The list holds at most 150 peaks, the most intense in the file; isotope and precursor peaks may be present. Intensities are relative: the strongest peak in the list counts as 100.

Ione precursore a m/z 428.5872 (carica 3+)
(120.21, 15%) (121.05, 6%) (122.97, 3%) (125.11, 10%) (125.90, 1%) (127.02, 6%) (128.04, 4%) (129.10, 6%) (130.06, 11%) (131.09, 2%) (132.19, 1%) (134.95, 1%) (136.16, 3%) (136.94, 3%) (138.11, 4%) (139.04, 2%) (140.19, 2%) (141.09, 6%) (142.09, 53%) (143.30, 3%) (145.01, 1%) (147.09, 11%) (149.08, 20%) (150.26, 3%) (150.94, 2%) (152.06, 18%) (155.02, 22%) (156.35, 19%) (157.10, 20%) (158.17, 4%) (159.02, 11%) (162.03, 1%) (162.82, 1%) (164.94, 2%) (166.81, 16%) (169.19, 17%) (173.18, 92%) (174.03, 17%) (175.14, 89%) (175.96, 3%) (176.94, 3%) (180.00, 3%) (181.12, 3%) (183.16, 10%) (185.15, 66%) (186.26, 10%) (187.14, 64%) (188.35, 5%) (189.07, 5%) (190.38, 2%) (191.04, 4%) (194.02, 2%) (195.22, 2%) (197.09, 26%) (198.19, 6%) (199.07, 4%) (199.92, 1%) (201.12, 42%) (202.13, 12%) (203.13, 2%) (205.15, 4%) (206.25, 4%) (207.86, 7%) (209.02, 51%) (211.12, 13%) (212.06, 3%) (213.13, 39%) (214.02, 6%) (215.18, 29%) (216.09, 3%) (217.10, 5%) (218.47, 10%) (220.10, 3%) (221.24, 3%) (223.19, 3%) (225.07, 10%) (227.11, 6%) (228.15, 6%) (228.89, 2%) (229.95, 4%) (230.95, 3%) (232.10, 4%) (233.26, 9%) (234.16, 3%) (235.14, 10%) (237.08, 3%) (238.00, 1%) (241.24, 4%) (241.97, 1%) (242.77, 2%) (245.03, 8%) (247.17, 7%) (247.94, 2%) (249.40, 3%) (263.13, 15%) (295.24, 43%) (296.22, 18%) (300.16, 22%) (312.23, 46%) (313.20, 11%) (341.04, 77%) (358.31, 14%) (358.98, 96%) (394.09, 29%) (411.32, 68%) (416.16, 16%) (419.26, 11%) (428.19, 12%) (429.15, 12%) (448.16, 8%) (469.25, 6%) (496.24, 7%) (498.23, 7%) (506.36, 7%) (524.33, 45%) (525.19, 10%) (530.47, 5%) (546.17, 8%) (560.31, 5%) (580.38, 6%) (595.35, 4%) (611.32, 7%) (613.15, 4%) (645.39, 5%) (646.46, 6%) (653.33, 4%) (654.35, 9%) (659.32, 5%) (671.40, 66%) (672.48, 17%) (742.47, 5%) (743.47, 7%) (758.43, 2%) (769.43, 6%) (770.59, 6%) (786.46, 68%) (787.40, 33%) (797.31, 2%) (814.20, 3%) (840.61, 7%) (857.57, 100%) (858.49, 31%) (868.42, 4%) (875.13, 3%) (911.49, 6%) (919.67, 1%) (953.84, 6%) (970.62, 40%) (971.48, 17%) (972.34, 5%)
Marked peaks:
* 175.14 = y1 +R
* 312.23 = y2 +H
* 411.32 = y3 +V
* 524.33 = y4 +L
* 671.40 = y5 +F
* 786.46 = y6 +D
* 394.09 = y6++
* 857.57 = y7 +A
* 970.62 = y8 +L
* 215.18 = b2 +LT
* 506.36 = y4-H2O
* 187.14 = a2
* 263.13 = y6+++ or y4++
* 120.21 = imm. F
* 525.19 = y4 M+1
* 672.48 = y5 M+1
* 787.40 = y6 M+1
* 858.49 = y7 M+1
* 971.48 = y8 M+1
Ranking:
1. LTVLADFLVHR (99%)
Mods: none
Molecular formula: C60H98N16O15
Calculated mass: 1282.7398 Da
Explained intensity: 37%
Species: Mycolicibacterium smegmatis
Precursor neutral mass: 1282.740 Da
Order not shown by the fragments: L1-T2

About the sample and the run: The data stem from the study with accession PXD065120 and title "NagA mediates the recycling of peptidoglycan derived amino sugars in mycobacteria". The sample was obtained from Mycolicibacterium smegmatis. Experimental condition: material: whole cells; medium: Middlebrook 7H9; time: mid-exponential phase (OD600 0.8); genotype: wild type. Digest: trypsin. Run on Orbitrap Fusion. Fragment m/z values are accurate only to about 0.5.